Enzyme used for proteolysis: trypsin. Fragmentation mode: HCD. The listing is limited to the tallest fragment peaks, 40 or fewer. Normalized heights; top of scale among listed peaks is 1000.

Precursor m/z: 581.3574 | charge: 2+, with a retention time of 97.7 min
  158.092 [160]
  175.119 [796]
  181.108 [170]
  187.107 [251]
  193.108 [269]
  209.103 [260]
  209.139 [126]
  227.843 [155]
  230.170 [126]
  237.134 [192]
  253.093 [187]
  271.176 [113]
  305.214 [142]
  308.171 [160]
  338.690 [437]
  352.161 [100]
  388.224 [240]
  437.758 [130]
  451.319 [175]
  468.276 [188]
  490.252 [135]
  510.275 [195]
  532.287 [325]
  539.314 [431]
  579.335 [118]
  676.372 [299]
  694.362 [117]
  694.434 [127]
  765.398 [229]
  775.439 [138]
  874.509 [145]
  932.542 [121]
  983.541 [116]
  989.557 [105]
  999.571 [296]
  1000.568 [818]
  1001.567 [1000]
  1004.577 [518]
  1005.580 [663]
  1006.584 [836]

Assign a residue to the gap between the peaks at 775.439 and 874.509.
The spacing comes out at 99.070. That corresponds to valine (V), residue mass 99.068.

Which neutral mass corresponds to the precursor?
With 1.00728 as the proton mass, (m/z − 1.00728) × 2 = 1160.700 Da.

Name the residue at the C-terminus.
It is arginine (R).

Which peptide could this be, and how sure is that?
[TMTpro]-YAHVVLR, probability 0.99

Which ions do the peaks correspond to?
y1-NH3+ 158.09, y1+ 175.12, y2-NH3+ 271.18, intact tag 305.21, AHV internal 308.17, b4++ 388.22, b5++ 437.76, b1+ 468.28, b2+ 539.31, b3+ 676.37, y6+ 694.43, b4+ 775.44, b5+ 874.51

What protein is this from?
Small ribosomal subunit protein uS13 (RPS18, P62269), residues 40 to 46.

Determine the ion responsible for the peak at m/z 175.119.
m/z 175.119 is due to y1+, that is, the last residue (R), charge 1+.

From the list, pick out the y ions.
y1 and y6.

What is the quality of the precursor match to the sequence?
Calc. m/z 581.3568, error +1.0 ppm.